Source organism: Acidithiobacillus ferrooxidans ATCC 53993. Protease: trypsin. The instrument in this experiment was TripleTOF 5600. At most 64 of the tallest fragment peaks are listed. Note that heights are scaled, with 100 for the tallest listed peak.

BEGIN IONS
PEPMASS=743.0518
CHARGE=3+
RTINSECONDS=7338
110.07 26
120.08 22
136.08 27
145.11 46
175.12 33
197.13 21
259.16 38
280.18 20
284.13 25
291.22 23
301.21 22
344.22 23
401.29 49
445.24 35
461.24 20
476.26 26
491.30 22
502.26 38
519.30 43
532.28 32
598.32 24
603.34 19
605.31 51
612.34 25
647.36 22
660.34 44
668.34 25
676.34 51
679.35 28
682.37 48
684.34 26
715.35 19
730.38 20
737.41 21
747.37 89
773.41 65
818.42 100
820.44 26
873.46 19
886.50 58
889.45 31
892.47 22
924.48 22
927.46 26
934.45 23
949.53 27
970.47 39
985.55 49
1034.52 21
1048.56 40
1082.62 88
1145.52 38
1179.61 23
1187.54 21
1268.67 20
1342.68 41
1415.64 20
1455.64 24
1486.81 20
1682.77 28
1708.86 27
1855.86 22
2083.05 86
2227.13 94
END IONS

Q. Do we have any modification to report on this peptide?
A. Yes; an iTRAQ 4-plex tag on the N-terminus.

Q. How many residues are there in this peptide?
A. A total of 17 residues.

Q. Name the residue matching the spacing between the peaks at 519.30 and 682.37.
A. The distance between the peaks is 163.07, which fits the residue mass of tyrosine (Y), 163.06.

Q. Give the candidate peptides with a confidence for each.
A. [iTRAQ4plex]-NLFYLEVNRDSESDLLR [0.99]

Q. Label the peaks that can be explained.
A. 120.08 is imm F | 136.08 is imm Y | 145.11 is tag ion | 175.12 is y1 | 259.16 is b1 | 401.29 is y3 | 491.30 is a3 | 519.30 is b3 | 603.34 is y5 | 647.36 is b9²⁺ | 682.37 is b4 | 773.41 is y13²⁺ | 924.48 is b6 | 934.45 is y8 | 970.47 is b15²⁺ | 1708.86 is y14